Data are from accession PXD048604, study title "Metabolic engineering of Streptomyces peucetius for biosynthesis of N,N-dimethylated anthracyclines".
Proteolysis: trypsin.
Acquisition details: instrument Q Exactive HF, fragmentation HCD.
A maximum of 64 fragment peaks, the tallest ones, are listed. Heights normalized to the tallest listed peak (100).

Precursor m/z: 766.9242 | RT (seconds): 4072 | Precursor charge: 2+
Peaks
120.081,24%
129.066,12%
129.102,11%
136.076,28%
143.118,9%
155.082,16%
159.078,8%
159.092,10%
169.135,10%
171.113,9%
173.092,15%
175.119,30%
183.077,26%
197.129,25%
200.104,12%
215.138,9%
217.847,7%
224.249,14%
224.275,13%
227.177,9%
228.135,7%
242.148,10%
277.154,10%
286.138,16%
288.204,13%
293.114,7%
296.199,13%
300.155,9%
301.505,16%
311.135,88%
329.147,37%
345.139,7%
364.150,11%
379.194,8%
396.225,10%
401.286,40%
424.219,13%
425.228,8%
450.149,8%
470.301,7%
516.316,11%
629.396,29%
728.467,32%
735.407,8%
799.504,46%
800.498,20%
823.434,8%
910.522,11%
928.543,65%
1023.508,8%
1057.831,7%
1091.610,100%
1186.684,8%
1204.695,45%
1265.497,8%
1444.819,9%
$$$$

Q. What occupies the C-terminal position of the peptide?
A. Arginine, i.e. R.

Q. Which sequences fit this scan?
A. EAQLYEAVLDLLR [high]

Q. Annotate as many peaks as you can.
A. y1 = 175.119, y2 = 288.204, y3 = 401.286, y4 = 516.316, y5 = 629.396, y6 = 728.467, y7 = 799.504, y8 = 928.543, y9 = 1091.610, y10 = 1204.695, b3 = 329.147, y10-H2O = 1186.684, b2-H2O = 183.077, b3-H2O = 311.135, b4-H2O = 424.219, a2 = 173.092, int. AV-CO = 143.118, int. AV = 171.113, int. AQ = 200.104, int. LL = 227.177, int. QL = 242.148, int. LY = 277.154, int. YE = 293.114, int. EAV = 300.155, int. YEA = 364.150, imm Y = 136.076

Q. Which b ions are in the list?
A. b3.

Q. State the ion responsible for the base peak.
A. The peak at m/z 1091.610 is assigned to y9, which represents the last 9 residues (YEAVLDLLR), charge 1+.

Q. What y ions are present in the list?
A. y1, y2, y3, y4, y5, y6, y7, y8, y9 and y10.